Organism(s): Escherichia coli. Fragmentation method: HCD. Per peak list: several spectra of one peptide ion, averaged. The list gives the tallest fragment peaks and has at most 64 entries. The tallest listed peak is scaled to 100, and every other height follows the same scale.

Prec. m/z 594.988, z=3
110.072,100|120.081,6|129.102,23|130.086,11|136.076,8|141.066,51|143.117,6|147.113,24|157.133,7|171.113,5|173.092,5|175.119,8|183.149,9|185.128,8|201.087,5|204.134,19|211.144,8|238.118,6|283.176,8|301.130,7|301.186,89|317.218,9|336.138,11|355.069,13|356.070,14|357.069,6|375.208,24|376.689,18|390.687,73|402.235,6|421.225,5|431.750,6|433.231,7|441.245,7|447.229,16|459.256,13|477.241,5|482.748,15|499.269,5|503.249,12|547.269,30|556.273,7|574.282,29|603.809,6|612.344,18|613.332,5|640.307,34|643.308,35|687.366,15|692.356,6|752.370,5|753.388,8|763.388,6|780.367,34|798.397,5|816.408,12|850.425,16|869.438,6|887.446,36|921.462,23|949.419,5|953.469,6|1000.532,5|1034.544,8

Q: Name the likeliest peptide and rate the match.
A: HYVVIHLASATTSEVR
Probability correct: 99%

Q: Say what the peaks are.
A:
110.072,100 [H immonium]|120.081,6 [none]|129.102,23 [none]|130.086,11 [none]|136.076,8 [Y immonium]|141.066,51 [none]|143.117,6 [none]|147.113,24 [none]|157.133,7 [none]|171.113,5 [none]|173.092,5 [none]|175.119,8 [y(1)]|183.149,9 [none]|185.128,8 [none]|201.087,5 [none]|204.134,19 [none]|211.144,8 [none]|238.118,6 [none]|283.176,8 [none]|301.130,7 [b(2)]|301.186,89 [none]|317.218,9 [none]|336.138,11 [none]|355.069,13 [none]|356.070,14 [none]|357.069,6 [none]|375.208,24 [b(6)(2+)]|376.689,18 [none]|390.687,73 [none]|402.235,6 [none]|421.225,5 [none]|431.750,6 [b(7)(2+)]|433.231,7 [none]|441.245,7 [none]|447.229,16 [none]|459.256,13 [none]|477.241,5 [none]|482.748,15 [none]|499.269,5 [b(4)]|503.249,12 [none]|547.269,30 [none]|556.273,7 [none]|574.282,29 [y(5)-NH3]|603.809,6 [none]|612.344,18 [b(5)]|613.332,5 [none]|640.307,34 [none]|643.308,35 [none]|687.366,15 [none]|692.356,6 [y(6)]|752.370,5 [none]|753.388,8 [none]|763.388,6 [y(7)]|780.367,34 [none]|798.397,5 [none]|816.408,12 [none]|850.425,16 [y(8)]|869.438,6 [none]|887.446,36 [none]|921.462,23 [y(9)]|949.419,5 [none]|953.469,6 [none]|1000.532,5 [none]|1034.544,8 [y(10)]

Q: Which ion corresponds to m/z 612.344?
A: Ion: b(5). m/z: 612.344. Corresponds to the first 5 residues (HYVVI), charge 1+.